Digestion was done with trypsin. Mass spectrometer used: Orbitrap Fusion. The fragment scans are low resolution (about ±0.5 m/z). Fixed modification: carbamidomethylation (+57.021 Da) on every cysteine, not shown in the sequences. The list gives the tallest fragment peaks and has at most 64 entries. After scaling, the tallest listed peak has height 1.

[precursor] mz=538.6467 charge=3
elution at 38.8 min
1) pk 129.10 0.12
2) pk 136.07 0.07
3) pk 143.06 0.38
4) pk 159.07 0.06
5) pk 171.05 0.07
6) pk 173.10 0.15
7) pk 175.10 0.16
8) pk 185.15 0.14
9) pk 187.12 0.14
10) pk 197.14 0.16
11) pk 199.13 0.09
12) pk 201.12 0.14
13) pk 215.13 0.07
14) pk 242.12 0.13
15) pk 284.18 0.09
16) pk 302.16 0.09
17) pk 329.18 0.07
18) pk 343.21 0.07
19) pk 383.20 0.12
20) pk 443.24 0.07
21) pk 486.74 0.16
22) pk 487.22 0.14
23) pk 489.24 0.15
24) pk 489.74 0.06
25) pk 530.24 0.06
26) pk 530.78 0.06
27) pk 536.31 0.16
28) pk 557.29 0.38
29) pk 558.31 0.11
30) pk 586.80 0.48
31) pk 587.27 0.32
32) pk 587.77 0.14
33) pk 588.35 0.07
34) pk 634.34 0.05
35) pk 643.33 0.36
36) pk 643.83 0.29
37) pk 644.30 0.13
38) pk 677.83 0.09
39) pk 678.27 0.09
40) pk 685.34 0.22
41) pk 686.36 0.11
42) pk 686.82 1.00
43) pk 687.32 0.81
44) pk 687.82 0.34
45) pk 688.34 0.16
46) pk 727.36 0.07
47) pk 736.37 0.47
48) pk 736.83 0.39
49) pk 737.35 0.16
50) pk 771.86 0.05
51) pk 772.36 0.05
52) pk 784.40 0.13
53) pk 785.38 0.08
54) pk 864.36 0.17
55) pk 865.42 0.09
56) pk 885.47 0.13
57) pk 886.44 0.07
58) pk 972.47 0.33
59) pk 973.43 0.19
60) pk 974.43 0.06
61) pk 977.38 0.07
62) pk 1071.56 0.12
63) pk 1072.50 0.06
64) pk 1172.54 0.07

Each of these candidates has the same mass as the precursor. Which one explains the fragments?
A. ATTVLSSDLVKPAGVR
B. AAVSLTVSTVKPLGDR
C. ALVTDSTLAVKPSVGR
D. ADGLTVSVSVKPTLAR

B - AAVSLTVSTVKPLGDR. A count of matched b and y ions gives 5 for A, 21 for B, 8 for C and 9 for D.

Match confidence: 99%
Fragment annotation: b(2) 143.06; y(1) 175.10; b(3) 242.12; y(6)++ 343.21; y(9)++ 486.74; y(10)++ 536.31; y(5) 557.29; y(5) isotope 558.31; y(11)++ 586.80; y(12)++ 643.33; y(13)-H2O++ 677.83; y(6) 685.34; y(6) isotope 686.36; y(13)++ 686.82; y(14)-H2O++ 727.36; y(14)++ 736.37; y(15)++ 771.86; y(7) 784.40; y(7) isotope 785.38; y(8) 885.47; y(8) isotope 886.44; y(9) 972.47; y(9) isotope 973.43; y(10) 1071.56; y(10) isotope 1072.50; y(11) 1172.54